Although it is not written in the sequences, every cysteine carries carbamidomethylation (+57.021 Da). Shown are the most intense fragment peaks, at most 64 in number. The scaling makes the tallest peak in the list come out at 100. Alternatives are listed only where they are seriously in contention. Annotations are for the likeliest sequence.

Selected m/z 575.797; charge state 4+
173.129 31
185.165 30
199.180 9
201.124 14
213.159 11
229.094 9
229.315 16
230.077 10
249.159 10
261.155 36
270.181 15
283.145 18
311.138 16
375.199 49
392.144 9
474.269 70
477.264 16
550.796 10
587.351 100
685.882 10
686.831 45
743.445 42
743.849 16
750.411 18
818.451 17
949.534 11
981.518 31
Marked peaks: 261.155 is y2; 375.199 is y3; 474.269 is y4; 587.351 is y5; 743.445 is y7; 818.451 is b7; 981.518 is b8; 686.831 is b11^2; 743.849 is b12^2; 185.165 is int. VI-CO; 213.159 is int. VI; 229.094 is int. NN; 230.077 is int. DN; 270.181 is int. GVI; 283.145 is int. YF-CO; 311.138 is int. YF; 392.144 is int. FED
Likeliest peptide: RKDGTFIYFEDNAGVIVNNK
ID confidence: 90%
PTMs: none | Elemental formula: C103H158N28O32 | Calculated monoisotopic mass: 2299.1597 Da | Matched intensity: 79% | Source protein: Large ribosomal subunit protein uL14 (rpl-23, P48158) | Position in protein: 90-109 | Protein's organism: Caenorhabditis elegans | Observed mass: 2299.159 Da | Order not shown by the fragments: R1-I7, F9-D11, G14-V15, N19-K20

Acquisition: Taxon: Caenorhabditis elegans. Recorded for this sample: material: whole animals, neuronal proteins labelled by TurboID; genotype: pan-neuronal pkc-1(A160E) gain of function; pan-neuronal TurboID; time: young adult; extract: streptavidin-enriched proteins, total peptides. Digestion: trypsin. The measurements used Q Exactive HF as the mass spectrometer and HCD for fragmentation.